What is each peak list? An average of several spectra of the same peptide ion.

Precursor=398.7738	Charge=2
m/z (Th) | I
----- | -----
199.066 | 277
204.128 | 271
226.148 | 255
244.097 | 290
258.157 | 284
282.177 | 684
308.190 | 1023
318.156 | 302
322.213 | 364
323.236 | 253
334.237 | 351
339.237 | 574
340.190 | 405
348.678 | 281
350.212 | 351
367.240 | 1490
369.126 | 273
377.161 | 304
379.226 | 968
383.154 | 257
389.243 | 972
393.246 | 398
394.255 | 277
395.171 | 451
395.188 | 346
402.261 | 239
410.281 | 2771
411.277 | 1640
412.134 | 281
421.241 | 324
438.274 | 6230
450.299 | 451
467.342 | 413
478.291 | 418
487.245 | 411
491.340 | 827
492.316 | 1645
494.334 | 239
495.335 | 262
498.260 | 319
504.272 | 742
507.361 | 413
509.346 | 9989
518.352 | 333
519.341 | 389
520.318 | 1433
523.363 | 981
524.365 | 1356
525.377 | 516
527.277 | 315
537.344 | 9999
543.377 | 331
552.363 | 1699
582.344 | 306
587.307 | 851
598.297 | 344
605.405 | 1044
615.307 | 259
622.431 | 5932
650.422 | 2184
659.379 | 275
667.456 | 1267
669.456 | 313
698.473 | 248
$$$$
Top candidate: RPLAVIK
Probability: 0.98
Could also be: -
PTMs: none
Molecular formula: C37H69N11O8
Calculated mass: 795.5331 Da
Bonds covered: 5 of 6
Fragment matches: {"282.18": "internal PLA", "350.21": "b3-NH3", "367.24": "b3", "410.28": "a4", "411.28": "a4 13C", "438.27": "b4", "509.35": "a5", "520.32": "b5-NH3", "537.34": "b5", "543.38": "y5", "622.43": "a6", "650.42": "b6"}

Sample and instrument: Species: Zea mays. Peptide fragmentation: CID.